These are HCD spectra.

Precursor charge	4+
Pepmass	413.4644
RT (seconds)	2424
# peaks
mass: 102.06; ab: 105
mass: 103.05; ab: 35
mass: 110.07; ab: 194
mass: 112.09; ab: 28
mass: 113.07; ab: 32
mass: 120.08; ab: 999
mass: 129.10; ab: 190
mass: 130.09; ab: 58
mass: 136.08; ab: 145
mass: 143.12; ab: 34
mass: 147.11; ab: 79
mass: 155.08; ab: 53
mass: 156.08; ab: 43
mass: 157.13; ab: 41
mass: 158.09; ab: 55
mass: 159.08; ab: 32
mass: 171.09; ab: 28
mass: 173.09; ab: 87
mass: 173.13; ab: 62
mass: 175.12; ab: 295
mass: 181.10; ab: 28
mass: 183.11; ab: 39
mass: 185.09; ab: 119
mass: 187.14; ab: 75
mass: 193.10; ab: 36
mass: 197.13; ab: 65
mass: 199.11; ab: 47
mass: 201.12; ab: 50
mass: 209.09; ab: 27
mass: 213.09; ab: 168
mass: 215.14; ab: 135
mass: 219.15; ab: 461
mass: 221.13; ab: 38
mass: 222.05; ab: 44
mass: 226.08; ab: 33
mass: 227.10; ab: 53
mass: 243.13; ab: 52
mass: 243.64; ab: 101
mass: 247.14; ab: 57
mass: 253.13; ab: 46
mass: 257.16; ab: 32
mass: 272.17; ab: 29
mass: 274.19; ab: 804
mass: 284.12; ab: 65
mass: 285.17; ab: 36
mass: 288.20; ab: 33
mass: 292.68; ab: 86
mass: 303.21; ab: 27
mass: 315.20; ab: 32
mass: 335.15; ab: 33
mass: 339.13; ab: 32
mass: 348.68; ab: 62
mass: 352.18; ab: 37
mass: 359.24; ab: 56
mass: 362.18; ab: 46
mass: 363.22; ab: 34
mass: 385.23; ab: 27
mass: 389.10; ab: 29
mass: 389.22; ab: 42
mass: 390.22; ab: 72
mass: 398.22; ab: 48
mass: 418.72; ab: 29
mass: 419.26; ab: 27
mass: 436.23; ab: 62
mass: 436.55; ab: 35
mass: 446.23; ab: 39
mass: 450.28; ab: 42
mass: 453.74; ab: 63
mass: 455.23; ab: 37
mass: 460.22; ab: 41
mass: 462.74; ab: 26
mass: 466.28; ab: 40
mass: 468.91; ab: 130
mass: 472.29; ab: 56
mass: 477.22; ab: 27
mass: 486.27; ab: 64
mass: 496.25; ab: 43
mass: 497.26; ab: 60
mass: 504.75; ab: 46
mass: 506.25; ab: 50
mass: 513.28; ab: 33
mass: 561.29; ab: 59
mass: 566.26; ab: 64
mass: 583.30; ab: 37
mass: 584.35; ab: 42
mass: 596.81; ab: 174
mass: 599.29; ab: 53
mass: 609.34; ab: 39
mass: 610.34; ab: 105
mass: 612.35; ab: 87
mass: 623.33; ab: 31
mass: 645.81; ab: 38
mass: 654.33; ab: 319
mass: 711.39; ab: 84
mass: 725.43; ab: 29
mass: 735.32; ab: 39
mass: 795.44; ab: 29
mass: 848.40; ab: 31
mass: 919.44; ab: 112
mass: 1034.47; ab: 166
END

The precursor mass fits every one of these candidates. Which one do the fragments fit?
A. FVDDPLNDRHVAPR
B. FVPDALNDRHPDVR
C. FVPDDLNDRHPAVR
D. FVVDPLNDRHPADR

B
Matched b and y ion counts: 4 for A, 15 for B, 7 for C and 4 for D.

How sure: confident
Annotated peaks: y1 +R = 175.12, y2 +V = 274.19, y3 +D = 389.22, y4 +P = 486.27, y4++ = 243.64, y5 +H = 623.33, y6++ +R = 390.22, y8++ +ND = 504.75, y9++ +L = 561.29, y10++ +A = 596.81, y11++ +D = 654.33, y11+++ = 436.55, y12+++ +P = 468.91, b2 +FV = 247.14, b10++ = 583.30, y1-NH3 = 158.09, y2-NH3 = 257.16, y11-NH3++ = 645.81, b9-NH3++ = 506.25, a2 = 219.15, PD-CO internal = 185.09, VP internal = 197.13, PD internal = 213.09, PDA internal = 284.12, H immonium = 110.07, R-NH3 immonium = 112.09, F immonium = 120.08